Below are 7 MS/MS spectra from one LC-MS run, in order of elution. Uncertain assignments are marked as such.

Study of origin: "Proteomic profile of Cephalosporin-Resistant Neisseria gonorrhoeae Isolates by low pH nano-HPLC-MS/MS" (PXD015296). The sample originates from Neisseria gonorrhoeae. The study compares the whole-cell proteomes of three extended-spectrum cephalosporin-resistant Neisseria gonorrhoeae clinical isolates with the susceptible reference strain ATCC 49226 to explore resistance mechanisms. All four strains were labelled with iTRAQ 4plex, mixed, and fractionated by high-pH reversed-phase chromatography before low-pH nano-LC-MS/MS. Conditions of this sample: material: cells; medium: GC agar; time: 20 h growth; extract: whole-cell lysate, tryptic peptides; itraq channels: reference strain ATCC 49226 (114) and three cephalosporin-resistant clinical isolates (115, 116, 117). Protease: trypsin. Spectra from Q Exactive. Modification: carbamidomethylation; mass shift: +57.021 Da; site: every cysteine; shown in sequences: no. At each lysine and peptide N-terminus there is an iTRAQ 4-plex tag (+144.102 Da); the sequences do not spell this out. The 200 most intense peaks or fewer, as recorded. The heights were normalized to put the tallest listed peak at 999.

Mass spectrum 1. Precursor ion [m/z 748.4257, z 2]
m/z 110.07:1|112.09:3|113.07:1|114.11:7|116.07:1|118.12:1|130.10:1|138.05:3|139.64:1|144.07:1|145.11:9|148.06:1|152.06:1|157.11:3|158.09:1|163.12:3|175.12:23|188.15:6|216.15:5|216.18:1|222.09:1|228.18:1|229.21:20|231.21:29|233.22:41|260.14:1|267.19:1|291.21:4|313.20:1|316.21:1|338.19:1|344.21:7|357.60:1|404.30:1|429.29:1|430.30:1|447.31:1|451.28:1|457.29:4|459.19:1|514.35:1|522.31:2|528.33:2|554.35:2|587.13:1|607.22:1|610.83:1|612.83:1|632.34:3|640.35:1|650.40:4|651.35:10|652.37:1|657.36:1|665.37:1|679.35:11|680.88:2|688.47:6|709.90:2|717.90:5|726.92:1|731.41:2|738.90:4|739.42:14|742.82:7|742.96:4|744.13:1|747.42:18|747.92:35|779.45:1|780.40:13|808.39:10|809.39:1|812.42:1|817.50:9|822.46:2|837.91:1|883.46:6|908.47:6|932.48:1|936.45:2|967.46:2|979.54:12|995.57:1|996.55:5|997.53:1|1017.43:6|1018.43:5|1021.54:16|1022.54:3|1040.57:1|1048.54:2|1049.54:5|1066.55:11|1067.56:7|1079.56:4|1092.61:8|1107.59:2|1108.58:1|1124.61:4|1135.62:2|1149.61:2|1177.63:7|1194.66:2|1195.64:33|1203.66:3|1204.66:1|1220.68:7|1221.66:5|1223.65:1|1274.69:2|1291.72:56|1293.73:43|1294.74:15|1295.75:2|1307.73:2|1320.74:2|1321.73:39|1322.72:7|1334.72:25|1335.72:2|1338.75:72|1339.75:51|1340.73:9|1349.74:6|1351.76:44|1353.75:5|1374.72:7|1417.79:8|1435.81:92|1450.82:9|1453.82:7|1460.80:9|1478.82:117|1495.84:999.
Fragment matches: precursor = 1495.84, b9 = 1321.73, y1 = 175.12, y7-H2O = 1021.54, precursor-H2O++ = 739.42, a6 = 780.40, b5 = 679.35, b6 = 808.39, y5 = 817.50, whole tag = 145.11, reporter ion = 114.11, b2 = 344.21, a1 = 188.15, y4 = 688.47, b1 = 216.15, b8 = 1049.54, b3 = 457.29, y1-H2O = 157.11, y9-NH3++ = 632.34, y7-H2O M+1 = 1022.54, imm(R-NH3) = 112.09, y8-NH3 = 1135.62, b7 = 936.45, b4 = 528.33, a3 = 429.29, b9-H2O++ = 652.37, y1-NH3 = 158.09, a2 = 316.21, b6 M+1 = 809.39, y2 = 447.31, a3 M+1 = 430.30
Possible peptides: {"AQLAEEQLKR, carrying a sodium ion in place of a proton (+21.982 Da) at an undetermined site": 0.40}

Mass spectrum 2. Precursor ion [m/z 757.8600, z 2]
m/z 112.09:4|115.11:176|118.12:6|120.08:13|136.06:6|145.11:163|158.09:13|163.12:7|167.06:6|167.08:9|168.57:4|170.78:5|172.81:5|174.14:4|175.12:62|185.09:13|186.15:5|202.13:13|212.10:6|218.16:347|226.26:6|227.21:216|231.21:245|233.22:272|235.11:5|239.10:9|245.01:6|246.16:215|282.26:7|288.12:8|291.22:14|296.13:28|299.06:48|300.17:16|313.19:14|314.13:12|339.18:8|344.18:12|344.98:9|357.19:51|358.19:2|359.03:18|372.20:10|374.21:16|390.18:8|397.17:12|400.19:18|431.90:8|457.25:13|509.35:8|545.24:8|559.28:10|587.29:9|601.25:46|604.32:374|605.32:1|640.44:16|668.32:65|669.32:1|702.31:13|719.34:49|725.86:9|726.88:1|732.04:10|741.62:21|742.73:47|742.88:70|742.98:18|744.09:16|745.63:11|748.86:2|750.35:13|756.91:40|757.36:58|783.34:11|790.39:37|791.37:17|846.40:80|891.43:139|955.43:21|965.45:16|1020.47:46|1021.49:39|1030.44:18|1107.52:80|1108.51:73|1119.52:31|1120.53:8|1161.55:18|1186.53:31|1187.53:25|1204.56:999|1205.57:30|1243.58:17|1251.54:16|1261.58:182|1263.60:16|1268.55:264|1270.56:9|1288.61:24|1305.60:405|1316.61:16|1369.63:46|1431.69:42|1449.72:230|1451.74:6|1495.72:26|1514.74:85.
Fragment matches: y11-CH4SO = 1204.56, y5-CH4SO = 604.32, a1 = 218.16, b10 = 1268.55, b1 = 246.16, reporter ion = 115.11, whole tag = 145.11, y8-CH4SO = 891.43, b7 = 846.40, y5 = 668.32, y1 = 175.12, y3-NH3 = 357.19, y6-CH4SO = 719.34, internal-PSETAD = 601.25, y9-CH4SO = 1020.47, y7-CH4SO = 790.39, y11-CH4SO M+1 = 1205.57, internal-PSE-H2O = 296.13, y8 = 955.43, b10-NH3 = 1251.54, y3 = 374.21, y4-CH4SO = 457.25, imm(F) = 120.08, y1-NH3 = 158.09, internal-PSE = 314.13, y6 = 783.34, b4 = 559.28, internal-TAD = 288.12, imm(R-NH3) = 112.09, y3-NH3 M+1 = 358.19, y5-CH4SO M+1 = 605.32, y5 M+1 = 669.32
Possible peptides: {"TPSETADFM[Oxidation]QAR with an M+1 precursor": 0.99}
Modifications: oxidation on M9
Theoretical neutral mass: 1512.7000 Da
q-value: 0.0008
Organism: Neisseria gonorrhoeae

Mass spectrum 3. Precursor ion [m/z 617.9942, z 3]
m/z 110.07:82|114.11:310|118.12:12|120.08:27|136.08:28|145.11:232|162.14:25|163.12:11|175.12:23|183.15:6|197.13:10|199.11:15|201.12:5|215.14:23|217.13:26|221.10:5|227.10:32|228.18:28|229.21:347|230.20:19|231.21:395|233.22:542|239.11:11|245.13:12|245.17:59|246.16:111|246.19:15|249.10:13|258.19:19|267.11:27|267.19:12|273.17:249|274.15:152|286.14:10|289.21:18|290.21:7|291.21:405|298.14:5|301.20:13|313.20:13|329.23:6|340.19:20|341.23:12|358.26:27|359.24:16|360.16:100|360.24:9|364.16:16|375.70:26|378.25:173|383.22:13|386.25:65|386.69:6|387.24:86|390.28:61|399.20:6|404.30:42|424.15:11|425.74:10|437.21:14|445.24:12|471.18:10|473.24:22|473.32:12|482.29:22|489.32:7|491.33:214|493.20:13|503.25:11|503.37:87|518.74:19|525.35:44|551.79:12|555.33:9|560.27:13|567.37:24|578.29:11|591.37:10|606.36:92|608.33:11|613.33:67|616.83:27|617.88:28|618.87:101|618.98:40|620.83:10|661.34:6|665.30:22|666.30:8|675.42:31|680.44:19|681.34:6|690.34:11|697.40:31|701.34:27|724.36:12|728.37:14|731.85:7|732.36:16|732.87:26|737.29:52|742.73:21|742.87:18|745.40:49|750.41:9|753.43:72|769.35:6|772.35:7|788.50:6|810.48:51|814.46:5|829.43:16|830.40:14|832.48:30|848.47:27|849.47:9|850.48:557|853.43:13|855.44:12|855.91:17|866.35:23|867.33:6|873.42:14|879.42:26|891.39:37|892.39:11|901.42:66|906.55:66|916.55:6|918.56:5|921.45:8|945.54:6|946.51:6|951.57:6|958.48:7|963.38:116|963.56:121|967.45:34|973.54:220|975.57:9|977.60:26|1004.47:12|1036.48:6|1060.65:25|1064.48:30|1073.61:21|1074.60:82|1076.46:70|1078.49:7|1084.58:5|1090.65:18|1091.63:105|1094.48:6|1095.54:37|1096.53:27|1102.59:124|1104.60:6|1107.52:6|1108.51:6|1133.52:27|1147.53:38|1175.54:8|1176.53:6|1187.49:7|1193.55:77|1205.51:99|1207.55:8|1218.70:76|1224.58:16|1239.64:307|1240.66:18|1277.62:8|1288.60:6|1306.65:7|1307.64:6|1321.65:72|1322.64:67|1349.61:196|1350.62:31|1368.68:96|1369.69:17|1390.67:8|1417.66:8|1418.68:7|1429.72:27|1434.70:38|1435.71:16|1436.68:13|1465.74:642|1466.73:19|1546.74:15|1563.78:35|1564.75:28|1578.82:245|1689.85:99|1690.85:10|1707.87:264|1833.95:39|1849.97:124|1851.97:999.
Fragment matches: precursor = 1851.97, y11 = 1465.74, y1 = 291.21, reporter ion = 114.11, y9 = 1239.64, y12 = 1578.82, whole tag = 145.11, y7 = 973.54, b10 = 1349.61, b1 = 274.15, y8 = 1102.59, a1 = 246.16, y10 = 1368.68, y3 = 503.37, b2 = 387.24, imm(H) = 110.07, b4 = 613.33, y2 = 390.28, y6 = 810.48, b10 M+1 = 1350.62, y5 = 697.40, imm(Y) = 136.08, b5++ = 375.70, internal-LPE = 340.19, a2 = 359.24, internal-PEH = 364.16, internal-PEHE = 493.20, y11-H2O++ = 724.36, y8++ = 551.79, b8++ = 578.29, internal-YLGD[Cation:Na] = 471.18, b11++ = 731.85, internal-PEHEYL = 769.35, y8-H2O = 1084.58
Possible peptides: {"ELPEHEYLGDLVK plus a sodium ion in place of a proton (+21.982 Da), site not determined": 0.90}

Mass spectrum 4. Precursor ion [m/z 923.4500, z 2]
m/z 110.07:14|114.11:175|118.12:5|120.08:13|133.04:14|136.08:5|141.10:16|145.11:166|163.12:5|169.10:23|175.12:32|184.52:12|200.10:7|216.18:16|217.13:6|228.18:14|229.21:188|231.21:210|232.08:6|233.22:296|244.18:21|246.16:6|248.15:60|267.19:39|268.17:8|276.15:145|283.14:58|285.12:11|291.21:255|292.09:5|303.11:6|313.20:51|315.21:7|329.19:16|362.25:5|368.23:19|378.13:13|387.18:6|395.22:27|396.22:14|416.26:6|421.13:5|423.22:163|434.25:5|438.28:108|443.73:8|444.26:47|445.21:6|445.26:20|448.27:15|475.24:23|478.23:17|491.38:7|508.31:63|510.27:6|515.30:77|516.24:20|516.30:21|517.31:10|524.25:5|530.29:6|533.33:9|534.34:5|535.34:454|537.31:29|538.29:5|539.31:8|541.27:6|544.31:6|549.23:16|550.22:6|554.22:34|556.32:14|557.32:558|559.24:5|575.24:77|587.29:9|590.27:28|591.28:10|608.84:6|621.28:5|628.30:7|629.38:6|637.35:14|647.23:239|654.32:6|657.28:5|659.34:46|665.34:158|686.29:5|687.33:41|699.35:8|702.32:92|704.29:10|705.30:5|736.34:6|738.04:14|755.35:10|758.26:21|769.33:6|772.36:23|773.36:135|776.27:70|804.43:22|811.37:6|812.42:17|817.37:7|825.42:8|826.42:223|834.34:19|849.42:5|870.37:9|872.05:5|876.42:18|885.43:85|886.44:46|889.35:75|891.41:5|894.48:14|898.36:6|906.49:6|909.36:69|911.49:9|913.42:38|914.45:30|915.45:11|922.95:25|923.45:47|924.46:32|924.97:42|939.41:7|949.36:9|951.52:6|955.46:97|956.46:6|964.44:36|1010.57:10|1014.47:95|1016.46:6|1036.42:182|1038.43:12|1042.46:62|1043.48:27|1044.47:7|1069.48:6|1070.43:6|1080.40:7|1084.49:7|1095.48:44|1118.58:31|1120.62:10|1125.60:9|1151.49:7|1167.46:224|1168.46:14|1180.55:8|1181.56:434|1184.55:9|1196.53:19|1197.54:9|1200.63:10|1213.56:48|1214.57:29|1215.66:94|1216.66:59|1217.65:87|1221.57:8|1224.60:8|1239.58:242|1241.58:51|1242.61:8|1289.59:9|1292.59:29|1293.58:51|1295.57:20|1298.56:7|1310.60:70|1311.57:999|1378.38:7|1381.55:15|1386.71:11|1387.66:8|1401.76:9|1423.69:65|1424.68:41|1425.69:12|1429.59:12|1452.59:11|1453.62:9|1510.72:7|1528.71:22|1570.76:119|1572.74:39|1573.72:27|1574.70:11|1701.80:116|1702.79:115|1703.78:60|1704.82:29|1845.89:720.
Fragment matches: b10 = 1311.57, precursor = 1845.89, y3 = 535.34, y9 = 1181.56, y1 = 291.21, internal-PEE[Cation:Na]PGD = 647.23, reporter ion = 114.11, whole tag = 145.11, b2 = 423.22, b4 = 665.34, b1 = 276.15, y12 = 1570.76, y2 = 438.28, y7 = 955.46, a7 = 1014.47, y10 = 1310.60, y11 = 1423.69, a3 = 508.31, b7 = 1042.46, a1 = 248.15, precursor++ = 923.45, y11 M+1 = 1424.68, precursor-H2O++ = 914.45, y10-H2O = 1292.59, a2 = 395.22, y6 = 804.43, b9 = 1196.53, y7++ = 478.23, a4 = 637.35, a2 M+1 = 396.22, imm(F) = 120.08, internal-PEE[Cation:Na] = 378.13, y11 M+2 = 1425.69, b9 M+1 = 1197.54, y7 M+1 = 956.46, internal-E[Cation:Na]PGD = 421.13
Possible peptides: {"MFIEPEEPGDPFK plus a sodium ion in place of a proton (+21.982 Da), site not determined": 0.90}
Organism: Neisseria gonorrhoeae

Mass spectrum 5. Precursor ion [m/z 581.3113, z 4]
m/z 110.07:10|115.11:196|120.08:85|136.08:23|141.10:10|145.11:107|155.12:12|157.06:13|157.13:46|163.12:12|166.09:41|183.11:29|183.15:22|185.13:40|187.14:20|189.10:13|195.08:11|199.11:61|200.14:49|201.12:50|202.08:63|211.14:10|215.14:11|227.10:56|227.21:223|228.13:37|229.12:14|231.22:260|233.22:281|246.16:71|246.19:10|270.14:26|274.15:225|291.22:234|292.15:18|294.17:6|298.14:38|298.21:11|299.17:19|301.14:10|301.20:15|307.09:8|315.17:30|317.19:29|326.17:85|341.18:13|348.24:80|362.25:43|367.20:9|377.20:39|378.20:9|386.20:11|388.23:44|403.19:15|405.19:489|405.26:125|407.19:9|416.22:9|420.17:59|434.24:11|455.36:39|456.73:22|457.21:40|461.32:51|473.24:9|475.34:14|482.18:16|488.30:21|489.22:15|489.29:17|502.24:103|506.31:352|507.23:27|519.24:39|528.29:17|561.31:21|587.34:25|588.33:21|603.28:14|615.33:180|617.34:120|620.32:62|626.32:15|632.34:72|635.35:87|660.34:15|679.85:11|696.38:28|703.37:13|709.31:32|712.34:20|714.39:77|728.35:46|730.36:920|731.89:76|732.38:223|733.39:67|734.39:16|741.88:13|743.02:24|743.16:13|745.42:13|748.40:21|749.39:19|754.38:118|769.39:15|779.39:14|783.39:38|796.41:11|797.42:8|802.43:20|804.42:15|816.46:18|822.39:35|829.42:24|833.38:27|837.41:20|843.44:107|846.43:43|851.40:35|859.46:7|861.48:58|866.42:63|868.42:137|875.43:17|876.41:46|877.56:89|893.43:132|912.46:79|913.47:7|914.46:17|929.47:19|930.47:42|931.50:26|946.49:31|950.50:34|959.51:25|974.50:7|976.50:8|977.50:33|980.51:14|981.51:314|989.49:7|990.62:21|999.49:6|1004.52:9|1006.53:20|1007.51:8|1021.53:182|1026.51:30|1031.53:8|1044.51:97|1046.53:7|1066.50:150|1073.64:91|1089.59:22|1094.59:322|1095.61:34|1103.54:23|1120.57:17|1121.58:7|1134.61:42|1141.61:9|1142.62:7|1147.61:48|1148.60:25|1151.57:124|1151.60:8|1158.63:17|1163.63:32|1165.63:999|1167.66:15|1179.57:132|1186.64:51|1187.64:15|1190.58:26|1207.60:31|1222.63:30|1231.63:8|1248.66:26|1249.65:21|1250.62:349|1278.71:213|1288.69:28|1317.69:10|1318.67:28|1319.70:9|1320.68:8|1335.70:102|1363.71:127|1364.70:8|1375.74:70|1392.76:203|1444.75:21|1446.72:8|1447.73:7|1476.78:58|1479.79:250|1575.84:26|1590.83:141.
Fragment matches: no ion series assigned
Possible peptides: no peptide assigned

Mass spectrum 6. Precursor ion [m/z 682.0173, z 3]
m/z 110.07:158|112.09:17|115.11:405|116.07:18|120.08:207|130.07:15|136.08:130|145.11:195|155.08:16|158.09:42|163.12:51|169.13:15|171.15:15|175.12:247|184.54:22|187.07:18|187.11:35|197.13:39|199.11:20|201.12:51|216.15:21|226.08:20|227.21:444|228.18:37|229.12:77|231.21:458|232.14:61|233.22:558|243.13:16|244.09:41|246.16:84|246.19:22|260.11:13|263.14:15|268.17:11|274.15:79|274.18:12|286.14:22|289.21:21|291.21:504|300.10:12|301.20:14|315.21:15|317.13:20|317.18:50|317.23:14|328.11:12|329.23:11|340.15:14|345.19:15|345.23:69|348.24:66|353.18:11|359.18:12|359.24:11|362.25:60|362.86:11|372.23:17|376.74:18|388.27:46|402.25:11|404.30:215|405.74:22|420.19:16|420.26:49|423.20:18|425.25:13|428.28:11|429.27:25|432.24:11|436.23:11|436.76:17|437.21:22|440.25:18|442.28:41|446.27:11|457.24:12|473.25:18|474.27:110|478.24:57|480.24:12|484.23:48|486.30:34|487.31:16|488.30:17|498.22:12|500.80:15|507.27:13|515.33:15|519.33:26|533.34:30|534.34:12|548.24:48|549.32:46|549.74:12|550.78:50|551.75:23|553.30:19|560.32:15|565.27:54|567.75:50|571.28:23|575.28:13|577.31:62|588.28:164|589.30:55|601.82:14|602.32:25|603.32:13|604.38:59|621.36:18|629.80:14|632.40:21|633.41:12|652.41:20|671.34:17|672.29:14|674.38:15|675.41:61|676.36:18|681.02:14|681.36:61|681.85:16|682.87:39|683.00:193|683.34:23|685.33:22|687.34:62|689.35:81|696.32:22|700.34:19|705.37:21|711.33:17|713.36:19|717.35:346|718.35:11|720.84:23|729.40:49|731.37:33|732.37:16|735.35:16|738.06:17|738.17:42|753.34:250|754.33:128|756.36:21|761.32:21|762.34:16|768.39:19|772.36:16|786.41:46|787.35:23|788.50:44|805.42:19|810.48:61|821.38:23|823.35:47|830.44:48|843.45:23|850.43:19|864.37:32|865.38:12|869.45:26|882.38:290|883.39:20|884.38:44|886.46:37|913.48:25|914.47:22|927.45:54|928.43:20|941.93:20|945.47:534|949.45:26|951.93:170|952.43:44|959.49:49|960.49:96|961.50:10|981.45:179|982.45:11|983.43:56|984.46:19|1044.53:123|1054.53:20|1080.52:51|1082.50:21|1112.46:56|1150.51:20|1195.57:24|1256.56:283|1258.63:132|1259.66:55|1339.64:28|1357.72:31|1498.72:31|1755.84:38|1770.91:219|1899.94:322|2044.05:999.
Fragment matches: precursor = 2044.05, y1 = 291.21, reporter ion = 115.11, b11 = 1256.56, y16 = 1770.91, y2 = 404.30, imm(F) = 120.08, whole tag = 145.11, b5 = 588.28, y10 = 1258.63, a1 = 246.16, b1 = 274.15, b6 = 687.34, y5 = 675.41, y4 = 604.38, b7 = 786.41, y6 = 788.50, internal-GAD = 244.09, y11 = 1357.72, y3 = 533.34, internal-ADV = 286.14, y15++ = 850.43, b7-H2O = 768.39, b4 = 473.25, y3-H2O = 515.33, b2 = 345.19, y1-NH3 = 274.18
Possible peptides: {"EAGADVVGFEDLAAEIK with a sodium ion in place of a proton (+21.982 Da) (unlocalised)": 0.90}
Organism: Neisseria gonorrhoeae

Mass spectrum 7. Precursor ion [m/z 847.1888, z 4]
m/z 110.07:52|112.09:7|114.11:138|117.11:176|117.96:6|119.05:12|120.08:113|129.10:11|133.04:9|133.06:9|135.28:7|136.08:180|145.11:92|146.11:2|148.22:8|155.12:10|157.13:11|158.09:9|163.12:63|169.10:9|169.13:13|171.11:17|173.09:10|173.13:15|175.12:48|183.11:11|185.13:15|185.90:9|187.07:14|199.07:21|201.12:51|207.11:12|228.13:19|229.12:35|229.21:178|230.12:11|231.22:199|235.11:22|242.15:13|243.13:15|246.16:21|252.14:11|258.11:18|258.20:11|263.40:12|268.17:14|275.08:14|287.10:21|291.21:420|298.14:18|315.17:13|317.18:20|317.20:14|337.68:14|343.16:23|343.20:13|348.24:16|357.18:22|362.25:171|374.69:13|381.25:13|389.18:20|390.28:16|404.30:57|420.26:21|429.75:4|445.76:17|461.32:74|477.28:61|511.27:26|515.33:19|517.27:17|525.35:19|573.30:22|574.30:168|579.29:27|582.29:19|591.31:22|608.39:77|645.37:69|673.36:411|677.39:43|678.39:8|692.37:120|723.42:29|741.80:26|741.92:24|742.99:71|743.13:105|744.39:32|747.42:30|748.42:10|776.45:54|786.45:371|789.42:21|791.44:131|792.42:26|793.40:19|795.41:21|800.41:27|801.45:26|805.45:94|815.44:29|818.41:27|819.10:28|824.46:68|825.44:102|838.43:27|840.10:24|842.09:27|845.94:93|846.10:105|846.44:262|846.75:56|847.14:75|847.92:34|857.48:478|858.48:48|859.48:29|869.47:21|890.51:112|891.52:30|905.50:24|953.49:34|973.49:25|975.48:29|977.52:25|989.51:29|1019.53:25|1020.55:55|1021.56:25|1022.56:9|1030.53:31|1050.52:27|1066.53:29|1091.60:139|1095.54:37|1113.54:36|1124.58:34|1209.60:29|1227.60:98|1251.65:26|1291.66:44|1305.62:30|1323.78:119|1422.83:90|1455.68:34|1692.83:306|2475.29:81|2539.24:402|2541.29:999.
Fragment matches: b8 = 857.48, y1 = 291.21, b6 = 673.36, b7 = 786.45, imm(Y) = 136.08, reporter ion = 117.11, y2 = 362.25, b5 = 574.30, b10 = 1091.60, reporter ion = 114.11, imm(F) = 120.08, y9 = 1227.60, whole tag = 145.11, y4 = 608.39, y3 = 461.32, a6 = 645.37, y6 = 824.46, b9 = 1020.55, b8 M+1 = 858.48, y8-H2O = 1095.54, y8 = 1113.54, y11 = 1455.68, y7 = 953.49, y5 = 723.42, b9 M+1 = 1021.56, internal-EVN = 343.16, internal-AEGV = 357.18, internal-N[Deamidated]GN = 287.10, b1 = 246.16, internal-VGA = 228.13, internal-AEG = 258.11, b4 = 517.27, b2 = 317.20, internal-GAL = 242.15, imm(C(cam)) = 133.04, b9 M+2 = 1022.56, whole tag M+1 = 146.11
Possible peptides: {"TAAEGVLAYAIN[Deamidated]GNVGALVEVNCETDFVAK with an M+1 precursor": 0.75, "TAAEGVLAYAINGN[Deamidated]VGALVEVNCETDFVAK with an M+1 precursor": 0.10}
Organism: Neisseria gonorrhoeae